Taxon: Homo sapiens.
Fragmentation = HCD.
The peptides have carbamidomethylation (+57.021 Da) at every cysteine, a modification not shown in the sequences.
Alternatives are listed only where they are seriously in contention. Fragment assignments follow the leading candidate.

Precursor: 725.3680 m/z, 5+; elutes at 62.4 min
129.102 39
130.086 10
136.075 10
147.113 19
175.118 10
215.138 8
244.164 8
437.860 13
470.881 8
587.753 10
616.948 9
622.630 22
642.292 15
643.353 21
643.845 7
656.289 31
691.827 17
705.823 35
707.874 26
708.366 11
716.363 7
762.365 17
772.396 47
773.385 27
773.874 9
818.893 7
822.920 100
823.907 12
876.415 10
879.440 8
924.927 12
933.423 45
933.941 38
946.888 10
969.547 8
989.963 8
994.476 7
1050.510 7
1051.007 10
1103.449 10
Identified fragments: y(11)²⁺ at 643.353; y(12)²⁺ +E at 707.874; y(13)²⁺ +E at 772.396; y(14)²⁺ +T at 822.920; b(10)²⁺ at 587.753; b(11)²⁺ +H at 656.289; b(11)³⁺ at 437.860; b(12)²⁺ +V at 705.823; b(12)³⁺ at 470.881; b(13)²⁺ +I at 762.365; b(16)³⁺ +LND at 622.630; b(16)-NH3²⁺ at 924.927; internal IT at 215.138
First choice: KGEREEMQDAHVILNDITEECRPPSSLITRV
Posterior probability: 0.90
Modifications: only the fixed ones
Precursor error: +4.3 ppm
Protein match: Integrin-linked kinase-associated serine/threonine phosphatase 2C (ILKAP, Q9H0C8)
Protein's organism: Homo sapiens